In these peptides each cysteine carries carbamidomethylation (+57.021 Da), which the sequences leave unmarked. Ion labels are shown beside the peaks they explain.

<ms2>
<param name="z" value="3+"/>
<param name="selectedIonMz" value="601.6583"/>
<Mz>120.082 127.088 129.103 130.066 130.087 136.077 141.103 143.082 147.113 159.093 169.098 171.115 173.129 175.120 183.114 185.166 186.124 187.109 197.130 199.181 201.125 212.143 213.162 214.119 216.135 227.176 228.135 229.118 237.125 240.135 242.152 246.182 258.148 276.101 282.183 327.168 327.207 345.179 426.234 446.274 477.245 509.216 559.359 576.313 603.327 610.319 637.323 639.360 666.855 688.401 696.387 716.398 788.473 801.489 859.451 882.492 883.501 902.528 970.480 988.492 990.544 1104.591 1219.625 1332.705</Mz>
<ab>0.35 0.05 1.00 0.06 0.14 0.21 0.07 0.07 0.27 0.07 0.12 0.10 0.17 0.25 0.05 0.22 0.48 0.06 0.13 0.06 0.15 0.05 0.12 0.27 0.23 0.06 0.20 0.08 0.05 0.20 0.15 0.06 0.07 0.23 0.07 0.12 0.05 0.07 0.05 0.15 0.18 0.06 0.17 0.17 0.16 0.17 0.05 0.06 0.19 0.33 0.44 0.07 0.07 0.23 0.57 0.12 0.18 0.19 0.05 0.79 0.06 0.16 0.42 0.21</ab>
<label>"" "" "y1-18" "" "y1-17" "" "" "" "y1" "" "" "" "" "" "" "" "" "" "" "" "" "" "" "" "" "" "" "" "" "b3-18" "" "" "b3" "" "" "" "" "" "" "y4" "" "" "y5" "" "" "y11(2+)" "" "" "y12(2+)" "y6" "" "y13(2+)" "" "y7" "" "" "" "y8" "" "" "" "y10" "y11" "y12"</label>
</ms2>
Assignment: GSINVIDDSTLEINGKK [99%]
Elemental formula: C76H131N21O29; Theoretical neutral mass: 1801.9422 Da; Error: +6.0 ppm; Explained intensity: 35%; Cleavages seen: 11 of 16; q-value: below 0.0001; Neutral mass: 1801.953 Da; Order not shown by the fragments: G1-I3, D8-S9, N14-K16

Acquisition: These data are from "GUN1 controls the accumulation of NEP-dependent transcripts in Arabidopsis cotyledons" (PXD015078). Source organism: Arabidopsis thaliana. Sample details: strain: Col-0; genotype: wild type; material: seedlings (cotyledons); treatment: lincomycin; time: 6 days after sowing; extract: soluble protein fraction. Cleavage enzyme: trypsin. The mass spectrometer was Q Exactive.